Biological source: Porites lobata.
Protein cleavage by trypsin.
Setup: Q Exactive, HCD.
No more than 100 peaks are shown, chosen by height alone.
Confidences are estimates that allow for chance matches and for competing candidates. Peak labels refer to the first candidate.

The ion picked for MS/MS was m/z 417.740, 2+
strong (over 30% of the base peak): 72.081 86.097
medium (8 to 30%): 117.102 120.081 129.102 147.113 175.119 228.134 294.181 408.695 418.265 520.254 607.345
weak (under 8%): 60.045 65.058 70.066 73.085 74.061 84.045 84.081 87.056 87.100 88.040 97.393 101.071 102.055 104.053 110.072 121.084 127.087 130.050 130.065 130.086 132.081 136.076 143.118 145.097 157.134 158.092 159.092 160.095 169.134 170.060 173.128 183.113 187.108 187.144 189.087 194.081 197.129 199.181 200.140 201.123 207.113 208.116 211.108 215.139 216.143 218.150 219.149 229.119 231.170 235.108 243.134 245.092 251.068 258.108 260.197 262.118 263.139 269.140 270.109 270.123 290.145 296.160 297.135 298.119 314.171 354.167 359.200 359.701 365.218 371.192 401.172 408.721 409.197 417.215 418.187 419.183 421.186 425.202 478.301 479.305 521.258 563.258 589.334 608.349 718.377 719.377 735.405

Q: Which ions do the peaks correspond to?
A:
147.113,y1 +K
294.181,y2 +F
365.218,y3 +A
478.301,y4 +L
607.345,y5 +E
735.405,y6 +Q
228.134,b2 +VQ
129.102,y1-H2O
130.086,y1-NH3
589.334,y5-H2O
718.377,y6-NH3
359.200,y6-H2O^2
211.108,b2-NH3
200.140,a2
215.139,int EL-CO
243.134,int EL
258.108,int QE
296.160,int ELA-H2O
314.171,int ELA
371.192,int QEL
72.081,imm(V)
84.045,imm(E-H2O)
84.081,imm(K-NH3)
86.097,imm(L/I)
101.071,imm(Q)
102.055,imm(E)
120.081,imm(F)
73.085,imm(V) iso1
87.100,imm(L/I) iso1
121.084,imm(F) iso1
216.143,int EL-CO iso1
359.701,y6-H2O^2 iso1
479.305,y4 iso1
608.349,y5 iso1
719.377,y6-NH3 iso1

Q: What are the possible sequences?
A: VQELAFK
Probability: 95%
Not ruled out: -